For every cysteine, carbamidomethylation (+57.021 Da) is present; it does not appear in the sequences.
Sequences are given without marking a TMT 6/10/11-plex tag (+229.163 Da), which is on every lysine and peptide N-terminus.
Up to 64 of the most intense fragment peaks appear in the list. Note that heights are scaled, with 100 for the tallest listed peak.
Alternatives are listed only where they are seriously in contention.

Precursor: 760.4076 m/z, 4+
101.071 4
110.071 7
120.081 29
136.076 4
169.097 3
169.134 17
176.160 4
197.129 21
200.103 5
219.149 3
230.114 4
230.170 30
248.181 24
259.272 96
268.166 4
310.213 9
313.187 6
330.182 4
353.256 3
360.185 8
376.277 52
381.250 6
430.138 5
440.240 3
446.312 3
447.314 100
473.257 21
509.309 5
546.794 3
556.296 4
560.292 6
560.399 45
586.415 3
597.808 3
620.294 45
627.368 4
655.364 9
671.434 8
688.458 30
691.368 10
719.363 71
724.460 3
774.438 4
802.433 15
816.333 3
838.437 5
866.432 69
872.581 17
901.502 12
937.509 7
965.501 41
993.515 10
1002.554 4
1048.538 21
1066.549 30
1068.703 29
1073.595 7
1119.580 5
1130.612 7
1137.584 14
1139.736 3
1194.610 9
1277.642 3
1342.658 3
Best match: GADM[Oxidation]VFVTAGM[Oxidation]GGGTGTGAAPVIAQIAK
Confidence: confident
Mods: oxidation on M4 and oxidation on M11 | Theoretical neutral mass: 3037.5982 Da | Error: +1.0 ppm | Bond coverage: 15 of 27 | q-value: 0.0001 | Protein match: Cell division protein FtsZ (ftsZ, P17865) | Organism: Bacillus subtilis | Neutral mass: 3037.601 Da | Residues the ladder does not order: G1-D3, M11-A19, P21-V22, I23-A24
Assigned peaks: 101.071 Imm-Q, 120.081 Imm-F, 169.097 internal-AP, 169.134 internal-PV-CO, 197.129 internal-PV, 200.103 internal-AQ, 230.114 internal-TAG, 230.170 whole tag, 268.166 internal-APV, 310.213 internal-PVI, 313.187 internal-IAQ, 376.277 y1+, 381.250 internal-APVI, 447.314 y2+, 473.257 b3+, 509.309 internal-PVIAQ, 556.296 b4-CH4SO+, 560.399 y3+, 620.294 b4+, 655.364 b5-CH4SO+, 671.434 y4-NH3+, 688.458 y4+, 691.368 a5+, 719.363 b5+, 802.433 b6-CH4SO+, 838.437 a6+, 866.432 b6+, 872.581 y6+, 901.502 b7-CH4SO+, 937.509 a7+, 965.501 b7+, 1002.554 b8-CH4SO+, 1048.538 b8-H2O+, 1066.549 b8+, 1068.703 y8+, 1119.580 b9-H2O+, 1130.612 b10-CH4SO+, 1137.584 b9+, 1139.736 y9+, 1194.610 b10+, 1277.642 b11-CH4SO+

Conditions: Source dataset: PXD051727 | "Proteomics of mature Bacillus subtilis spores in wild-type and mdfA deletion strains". The sample was sourced from Bacillus subtilis PY79. Sample conditions: strain: PY79; material: mature spores; extract: high pH reversed-phase peptide fraction; fraction: 6. Digestion enzyme: trypsin. For these measurements the instrument was Orbitrap Fusion.